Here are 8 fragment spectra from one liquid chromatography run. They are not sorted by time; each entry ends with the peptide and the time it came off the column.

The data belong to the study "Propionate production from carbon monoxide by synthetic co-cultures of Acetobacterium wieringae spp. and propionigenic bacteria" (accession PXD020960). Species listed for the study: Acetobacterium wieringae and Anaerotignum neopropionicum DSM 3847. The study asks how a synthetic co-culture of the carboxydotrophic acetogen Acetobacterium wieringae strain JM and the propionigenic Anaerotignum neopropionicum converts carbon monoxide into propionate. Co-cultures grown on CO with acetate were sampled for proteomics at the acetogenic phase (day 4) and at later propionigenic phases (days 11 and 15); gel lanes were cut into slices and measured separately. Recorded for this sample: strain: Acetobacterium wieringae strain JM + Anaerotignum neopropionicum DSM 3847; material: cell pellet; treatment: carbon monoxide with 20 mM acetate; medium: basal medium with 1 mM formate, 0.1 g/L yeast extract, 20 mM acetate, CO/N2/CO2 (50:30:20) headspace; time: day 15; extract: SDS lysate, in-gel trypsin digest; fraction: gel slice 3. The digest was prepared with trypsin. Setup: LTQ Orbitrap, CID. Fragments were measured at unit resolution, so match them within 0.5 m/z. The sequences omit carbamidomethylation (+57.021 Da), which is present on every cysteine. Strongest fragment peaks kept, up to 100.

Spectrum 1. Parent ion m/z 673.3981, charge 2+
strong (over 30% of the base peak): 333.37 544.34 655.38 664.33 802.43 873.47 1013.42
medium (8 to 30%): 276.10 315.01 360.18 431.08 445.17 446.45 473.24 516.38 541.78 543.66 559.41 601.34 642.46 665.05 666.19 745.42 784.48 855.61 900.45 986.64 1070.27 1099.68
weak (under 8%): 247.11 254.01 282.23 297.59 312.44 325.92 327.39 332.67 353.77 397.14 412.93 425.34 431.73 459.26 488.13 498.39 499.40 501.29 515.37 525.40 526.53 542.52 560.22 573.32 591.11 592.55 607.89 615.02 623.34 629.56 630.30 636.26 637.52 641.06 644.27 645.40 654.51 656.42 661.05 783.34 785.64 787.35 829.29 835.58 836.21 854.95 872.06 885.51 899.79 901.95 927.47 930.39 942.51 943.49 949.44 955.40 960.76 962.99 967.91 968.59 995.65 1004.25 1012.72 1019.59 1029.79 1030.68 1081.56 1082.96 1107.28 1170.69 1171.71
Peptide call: VFILAGADLIGTR - 99%
Assigned peaks: [(802.43, "y8"), (664.33, "p-H2O 2+"), (1013.42, "b10"), (873.47, "y9"), (544.34, "b5"), (333.37, "y3"), (784.48, "y8-H2O"), (986.64, "y10"), (900.45, "b9"), (360.18, "b3"), (559.41, "y5"), (601.34, "b6"), (446.45, "y4"), (445.17, "a4"), (745.42, "y7"), (473.24, "b4"), (516.38, "a5"), (1099.68, "y11"), (276.10, "y2"), (785.64, "y8-H2O iso1"), (787.35, "b8"), (995.65, "b10-H2O"), (247.11, "b2"), (560.22, "y5 iso1"), (968.59, "y10-H2O"), (1081.56, "y11-H2O"), (1171.71, "b12")]
Eluted at 45.3 min

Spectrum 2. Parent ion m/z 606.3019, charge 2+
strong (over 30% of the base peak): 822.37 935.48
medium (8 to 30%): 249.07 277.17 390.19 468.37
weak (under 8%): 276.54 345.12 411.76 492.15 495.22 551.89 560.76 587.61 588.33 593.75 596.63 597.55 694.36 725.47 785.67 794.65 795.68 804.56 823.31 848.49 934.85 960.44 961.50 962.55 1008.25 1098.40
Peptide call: IYLPDDYQGK - 99%
Assigned peaks: [(822.37, "y7"), (935.48, "y8"), (277.17, "b2"), (468.37, "y8 2+"), (390.19, "b3"), (249.07, "a2"), (411.76, "y7 2+"), (495.22, "y4"), (823.31, "y7 iso1")]
Eluted at 27.4 min

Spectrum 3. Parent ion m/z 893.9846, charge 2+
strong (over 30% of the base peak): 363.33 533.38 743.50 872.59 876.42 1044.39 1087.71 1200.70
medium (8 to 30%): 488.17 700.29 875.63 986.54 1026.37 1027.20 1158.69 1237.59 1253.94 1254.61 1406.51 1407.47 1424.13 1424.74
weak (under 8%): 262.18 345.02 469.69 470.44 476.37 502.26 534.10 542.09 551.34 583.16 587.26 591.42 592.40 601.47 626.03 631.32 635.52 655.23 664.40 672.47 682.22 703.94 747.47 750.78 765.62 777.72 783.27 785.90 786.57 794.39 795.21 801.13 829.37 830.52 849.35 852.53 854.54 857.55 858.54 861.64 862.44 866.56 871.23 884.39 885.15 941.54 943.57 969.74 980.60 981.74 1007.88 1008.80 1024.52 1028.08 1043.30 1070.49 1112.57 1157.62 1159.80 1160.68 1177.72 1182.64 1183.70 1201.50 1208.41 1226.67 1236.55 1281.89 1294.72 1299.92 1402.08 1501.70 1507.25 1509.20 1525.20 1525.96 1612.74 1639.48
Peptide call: VVSSDVLTNEPIGITSR - 99%
Assigned peaks: [(743.50, "y7"), (1087.71, "y10"), (1200.70, "y11"), (1044.39, "b10"), (872.59, "y8"), (363.33, "y3"), (533.38, "y5"), (1424.74, "b14"), (986.54, "y9"), (1026.37, "b10-H2O"), (700.29, "b7"), (488.17, "b5"), (1237.59, "b12-NH3"), (1254.61, "b12"), (1525.96, "b15"), (587.26, "b6"), (1070.49, "y10-NH3"), (1501.70, "y14"), (476.37, "y4"), (854.54, "y8-H2O"), (672.47, "a7"), (1183.70, "y11-NH3"), (1201.50, "y11 iso1"), (262.18, "y2"), (1182.64, "y11-H2O"), (1281.89, "y12-H2O"), (1294.72, "b13-NH3"), (1612.74, "b16")]
Eluted at 32.6 min

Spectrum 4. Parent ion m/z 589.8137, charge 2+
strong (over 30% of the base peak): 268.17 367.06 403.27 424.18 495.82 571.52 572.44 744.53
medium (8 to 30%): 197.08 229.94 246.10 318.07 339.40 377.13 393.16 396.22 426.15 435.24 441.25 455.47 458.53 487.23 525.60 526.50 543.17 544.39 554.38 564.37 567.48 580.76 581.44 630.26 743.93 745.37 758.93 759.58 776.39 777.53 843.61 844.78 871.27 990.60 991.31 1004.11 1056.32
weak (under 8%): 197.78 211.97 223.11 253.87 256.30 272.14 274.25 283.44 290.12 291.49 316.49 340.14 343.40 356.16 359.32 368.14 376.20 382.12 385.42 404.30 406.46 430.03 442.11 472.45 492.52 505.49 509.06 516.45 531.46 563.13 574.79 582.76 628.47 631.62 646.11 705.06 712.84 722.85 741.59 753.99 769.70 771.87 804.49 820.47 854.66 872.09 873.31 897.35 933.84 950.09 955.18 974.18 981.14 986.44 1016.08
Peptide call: STFVNNLLDR - 99%
Assigned peaks: [(495.82, "y8 2+"), (403.27, "y3"), (744.53, "y6"), (990.60, "y8"), (435.24, "b4"), (580.76, "p-H2O 2+"), (745.37, "y6 iso1"), (843.61, "y7"), (318.07, "b3-H2O"), (630.26, "y5"), (776.39, "b7"), (516.45, "y4"), (272.14, "y2-H2O"), (404.30, "y3 iso1"), (290.12, "y2"), (986.44, "b9-H2O")]
Eluted at 36.7 min

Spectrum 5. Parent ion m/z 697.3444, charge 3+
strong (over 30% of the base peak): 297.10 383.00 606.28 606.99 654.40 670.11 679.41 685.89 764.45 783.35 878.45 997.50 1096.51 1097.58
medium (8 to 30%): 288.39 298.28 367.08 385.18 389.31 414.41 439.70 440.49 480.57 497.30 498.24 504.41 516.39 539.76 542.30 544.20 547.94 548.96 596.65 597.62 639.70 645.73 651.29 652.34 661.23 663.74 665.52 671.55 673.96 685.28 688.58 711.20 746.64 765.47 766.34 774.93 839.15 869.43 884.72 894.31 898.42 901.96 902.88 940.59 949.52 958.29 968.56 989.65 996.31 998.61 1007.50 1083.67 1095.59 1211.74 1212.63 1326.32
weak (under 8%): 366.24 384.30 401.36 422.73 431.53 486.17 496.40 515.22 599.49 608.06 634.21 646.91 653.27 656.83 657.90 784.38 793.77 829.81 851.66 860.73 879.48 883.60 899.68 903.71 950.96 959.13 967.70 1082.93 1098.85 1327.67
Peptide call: TALQQGAIDGQENPYDTIR - 99%
Assigned peaks: [(764.45, "y6"), (606.99, "b12 2+"), (783.35, "b8"), (654.40, "y11 2+"), (878.45, "y7"), (383.00, "y6 2+"), (949.52, "b18-H2O 2+"), (504.41, "y4 or y8 2+"), (1007.50, "y8"), (839.15, "y15 2+"), (746.64, "y13 2+"), (663.74, "b13 2+"), (902.88, "y16 2+"), (898.42, "b9"), (711.20, "y12 2+"), (542.30, "b5 or b11 2+"), (774.93, "y14 2+"), (901.96, "b17 2+"), (652.34, "b7-H2O"), (389.31, "y3"), (439.70, "y7 2+"), (596.65, "y10 2+"), (414.41, "b4"), (288.39, "y2"), (1083.67, "b11"), (851.66, "b16 2+"), (599.49, "b6"), (879.48, "y7 iso1"), (784.38, "b8 iso1")]
Eluted at 28.8 min

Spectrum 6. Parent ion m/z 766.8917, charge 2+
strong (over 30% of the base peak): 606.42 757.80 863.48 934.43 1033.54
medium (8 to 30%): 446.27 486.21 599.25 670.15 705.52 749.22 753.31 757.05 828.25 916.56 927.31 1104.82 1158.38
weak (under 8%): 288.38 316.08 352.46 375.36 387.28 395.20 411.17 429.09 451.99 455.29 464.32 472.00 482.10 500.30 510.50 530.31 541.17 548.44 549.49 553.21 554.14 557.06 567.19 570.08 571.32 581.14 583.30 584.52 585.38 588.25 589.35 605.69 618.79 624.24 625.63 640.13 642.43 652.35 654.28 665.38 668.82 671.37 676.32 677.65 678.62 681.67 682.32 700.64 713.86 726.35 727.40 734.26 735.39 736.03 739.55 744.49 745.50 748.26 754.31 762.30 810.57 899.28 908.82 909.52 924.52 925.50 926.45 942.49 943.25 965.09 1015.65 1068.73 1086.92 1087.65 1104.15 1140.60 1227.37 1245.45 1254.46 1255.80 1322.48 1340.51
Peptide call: IGEEAVATGVCASLR - 99%
Assigned peaks: [(934.43, "y9"), (863.48, "y8"), (606.42, "y5"), (1033.54, "y10"), (757.80, "p-H2O 2+"), (599.25, "b6"), (753.31, "b8-H2O"), (670.15, "b7"), (705.52, "y6"), (927.31, "b10"), (828.25, "b9"), (916.56, "y9-H2O"), (1158.38, "b12"), (1104.82, "y11"), (446.27, "y4"), (909.52, "b10-H2O"), (571.32, "a6"), (375.36, "y3"), (500.30, "b5"), (762.30, "y7"), (1245.45, "b13"), (1140.60, "b12-H2O"), (411.17, "b4-H2O"), (652.35, "b7-H2O"), (589.35, "y5-NH3"), (588.25, "y5-H2O"), (754.31, "b8-H2O iso1"), (288.38, "y2")]
Eluted at 29.1 min

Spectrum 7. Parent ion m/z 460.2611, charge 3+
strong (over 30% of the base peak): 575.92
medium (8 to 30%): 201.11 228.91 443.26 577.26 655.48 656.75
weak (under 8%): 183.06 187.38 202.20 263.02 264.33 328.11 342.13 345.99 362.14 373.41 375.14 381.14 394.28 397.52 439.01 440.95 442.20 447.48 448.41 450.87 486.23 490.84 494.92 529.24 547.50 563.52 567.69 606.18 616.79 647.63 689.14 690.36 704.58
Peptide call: DLGLHNENLILK - 98%
Assigned peaks: [(575.92, "y10 2+"), (201.11, "a2"), (228.91, "b2"), (547.50, "y9 2+"), (490.84, "y8 2+")]
Eluted at 33.0 min

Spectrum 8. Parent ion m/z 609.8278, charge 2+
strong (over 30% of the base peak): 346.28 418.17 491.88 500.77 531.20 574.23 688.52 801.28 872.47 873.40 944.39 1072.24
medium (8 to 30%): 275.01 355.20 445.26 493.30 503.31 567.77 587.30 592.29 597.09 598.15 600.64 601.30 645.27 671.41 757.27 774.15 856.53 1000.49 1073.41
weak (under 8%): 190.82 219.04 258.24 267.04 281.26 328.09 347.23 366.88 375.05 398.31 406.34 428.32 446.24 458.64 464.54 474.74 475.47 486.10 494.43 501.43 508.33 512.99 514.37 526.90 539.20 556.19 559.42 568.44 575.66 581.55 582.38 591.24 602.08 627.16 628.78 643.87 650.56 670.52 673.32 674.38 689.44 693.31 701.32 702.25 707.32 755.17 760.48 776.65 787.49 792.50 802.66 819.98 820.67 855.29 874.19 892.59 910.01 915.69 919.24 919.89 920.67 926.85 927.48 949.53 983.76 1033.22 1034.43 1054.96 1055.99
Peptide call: AFQAINEVAQK - 99%
Assigned peaks: [(872.47, "y8"), (500.77, "y9 2+"), (801.28, "y7"), (531.20, "b5"), (418.17, "b4"), (346.28, "y3"), (944.39, "b9"), (574.23, "y5"), (1000.49, "y9"), (757.27, "b7-NH3"), (445.26, "y4"), (600.64, "p-H2O 2+"), (645.27, "b6"), (275.01, "y2"), (446.24, "y4 iso1"), (219.04, "b2"), (927.48, "b9-NH3")]
Eluted at 24.1 min